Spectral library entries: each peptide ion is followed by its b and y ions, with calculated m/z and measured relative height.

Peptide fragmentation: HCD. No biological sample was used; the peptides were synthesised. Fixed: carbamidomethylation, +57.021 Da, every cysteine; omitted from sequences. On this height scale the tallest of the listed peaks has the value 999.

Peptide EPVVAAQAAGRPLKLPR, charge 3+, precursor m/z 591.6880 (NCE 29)
-----
mz:674.912 int:999 "y13^2"
mz:639.394 int:629 "y12^2"
mz:724.446 int:320 "y14^2"
mz:603.875 int:200 "y11^2"
mz:539.846 int:120 "y10^2"
mz:773.981 int:120 "y15^2"
mz:504.327 int:60 "y9^2"
mz:468.809 int:40 "y8^2"
mz:326.171 int:20 "b3"
mz:723.488 int:20 "y6"
-----

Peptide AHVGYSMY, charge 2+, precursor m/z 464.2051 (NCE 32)
-----
mz:182.081 int:999 "y1"
mz:209.103 int:470 "b2"
mz:308.172 int:270 "b3"
mz:615.289 int:230 "b6"
mz:528.257 int:120 "b5"
mz:365.193 int:110 "b4"
mz:746.329 int:60 "b7"
mz:313.122 int:50 "y2"
-----

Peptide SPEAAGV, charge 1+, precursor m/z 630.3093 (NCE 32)
-----
mz:185.092 int:999 "b2"
mz:314.135 int:999 "b3"
mz:385.172 int:899 "b4"
mz:456.209 int:649 "b5"
mz:513.230 int:330 "b6"
mz:175.108 int:260 "y2"
mz:543.277 int:160 "y6"
mz:118.086 int:70 "y1"
-----

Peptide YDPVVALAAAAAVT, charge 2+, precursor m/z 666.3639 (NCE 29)
-----
mz:279.098 int:999 "b2"
mz:219.134 int:923 "y2"
mz:971.520 int:872 "b10"
mz:900.483 int:670 "b9"
mz:1042.557 int:645 "b11"
mz:574.287 int:569 "b5"
mz:758.408 int:556 "b7"
mz:120.066 int:544 "y1"
mz:645.324 int:544 "b6"
mz:829.445 int:455 "b8"
mz:475.219 int:405 "b4"
mz:1113.594 int:405 "b12"
mz:376.150 int:278 "b3"
mz:503.282 int:101 "y6"
mz:290.171 int:89 "y3"
-----

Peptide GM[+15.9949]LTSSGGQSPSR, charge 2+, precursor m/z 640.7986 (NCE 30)
-----
mz:862.401 int:999 "y9"
mz:963.449 int:909 "y10"
mz:205.064 int:759 "b2"
mz:775.369 int:549 "y8"
mz:1076.533 int:500 "y11"
mz:688.337 int:450 "y7"
mz:318.148 int:240 "b3"
mz:359.204 int:200 "y3"
mz:419.196 int:190 "b4"
mz:446.236 int:180 "y4"
mz:631.316 int:160 "y6"
mz:538.770 int:80 "y11^2"
mz:574.294 int:50 "y5"
mz:175.119 int:30 "y1"
mz:431.704 int:30 "y9^2"
mz:506.228 int:30 "b5"
mz:262.151 int:20 "y2"
mz:482.228 int:20 "y10^2"
mz:922.393 int:20 "b10"
-----

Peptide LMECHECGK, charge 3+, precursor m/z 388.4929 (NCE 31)
-----
mz:525.694 int:999 "y8^2"
mz:630.266 int:761 "y5"
mz:395.652 int:725 "y6^2"
mz:790.297 int:666 "y6"
mz:364.165 int:547 "y3"
mz:493.208 int:511 "y4"
mz:919.340 int:440 "y7"
mz:460.173 int:428 "y7^2"
mz:315.637 int:392 "y5^2"
mz:204.134 int:309 "y2"
mz:147.113 int:262 "y1"
-----

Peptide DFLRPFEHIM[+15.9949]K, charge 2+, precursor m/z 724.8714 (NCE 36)
-----
mz:905.452 int:999 "b7"
mz:521.759 int:719 "b8^2"
mz:1042.510 int:679 "b8"
mz:294.148 int:410 "y2"
mz:532.288 int:220 "b4"
mz:147.113 int:140 "y1"
mz:263.103 int:130 "b2"
mz:1155.595 int:120 "b9"
mz:578.301 int:100 "b9^2"
mz:776.409 int:80 "b6"
mz:407.232 int:50 "y3"
mz:651.819 int:50 "b10^2"
mz:453.229 int:40 "b7^2"
mz:544.291 int:40 "y4"
-----